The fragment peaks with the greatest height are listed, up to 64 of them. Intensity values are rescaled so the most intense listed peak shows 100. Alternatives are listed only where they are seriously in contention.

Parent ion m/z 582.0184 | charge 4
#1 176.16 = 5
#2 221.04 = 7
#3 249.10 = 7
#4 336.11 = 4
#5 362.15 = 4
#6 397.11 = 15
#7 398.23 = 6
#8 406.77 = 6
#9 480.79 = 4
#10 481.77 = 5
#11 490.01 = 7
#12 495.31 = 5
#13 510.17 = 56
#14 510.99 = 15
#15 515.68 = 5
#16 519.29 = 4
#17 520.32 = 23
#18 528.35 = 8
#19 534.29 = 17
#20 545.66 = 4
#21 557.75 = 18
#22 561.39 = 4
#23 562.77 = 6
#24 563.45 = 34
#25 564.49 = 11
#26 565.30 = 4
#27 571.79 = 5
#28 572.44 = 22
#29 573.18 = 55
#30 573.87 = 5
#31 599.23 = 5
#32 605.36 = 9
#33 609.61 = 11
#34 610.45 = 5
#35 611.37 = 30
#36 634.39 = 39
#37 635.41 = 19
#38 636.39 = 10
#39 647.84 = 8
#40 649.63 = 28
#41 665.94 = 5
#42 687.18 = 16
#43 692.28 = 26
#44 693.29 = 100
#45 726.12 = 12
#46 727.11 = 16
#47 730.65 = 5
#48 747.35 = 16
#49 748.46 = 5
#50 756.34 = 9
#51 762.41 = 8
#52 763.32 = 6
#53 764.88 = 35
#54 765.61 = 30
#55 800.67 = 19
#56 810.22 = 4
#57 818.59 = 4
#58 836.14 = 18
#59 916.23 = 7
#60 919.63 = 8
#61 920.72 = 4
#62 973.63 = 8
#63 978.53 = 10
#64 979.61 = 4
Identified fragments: 561.39 y4, 609.61 y9²⁺, 665.94 y10²⁺, 764.88 y12²⁺, 510.17 y12³⁺, 800.67 y13²⁺, 534.29 y13³⁺, 836.14 y14²⁺, 557.75 y14³⁺, 916.23 y15²⁺, 973.63 y16²⁺, 649.63 y16³⁺, 693.29 y17³⁺, 249.10 b2, 495.31 b4, 726.12 b6, 362.15 b3-H2O, 221.04 a2
First choice: FTMDC[+57.0215]AAPTIHVYEQHENR[+6.0201] (99%)
PTMs: carbamidomethylation on C5 and a heavy SILAC label on R19 | Theoretical neutral mass: 2324.0410 Da | Share of listed intensity explained: 40% | Bond coverage: 9 of 18 | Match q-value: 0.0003 | Precursor neutral mass: 2324.044 Da | Residues the ladder does not order: F1-T2, P8-T9, H11-Q15, H16-R19

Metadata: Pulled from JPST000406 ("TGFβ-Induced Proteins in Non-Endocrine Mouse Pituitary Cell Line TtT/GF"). organism=Mus musculus. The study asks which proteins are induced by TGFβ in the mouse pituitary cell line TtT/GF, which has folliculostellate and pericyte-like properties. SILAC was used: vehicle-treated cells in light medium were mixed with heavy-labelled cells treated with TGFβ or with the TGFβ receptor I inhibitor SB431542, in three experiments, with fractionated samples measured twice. Experimental condition: strain: TtT/GF; material: cultured cells; silac mix: vehicle (light) and TGFβ (heavy); fraction: fraction 8. The peptides result from digestion with trypsin. Instrument: LTQ Orbitrap. Fragment masses are of low resolution, good to about 0.5 m/z.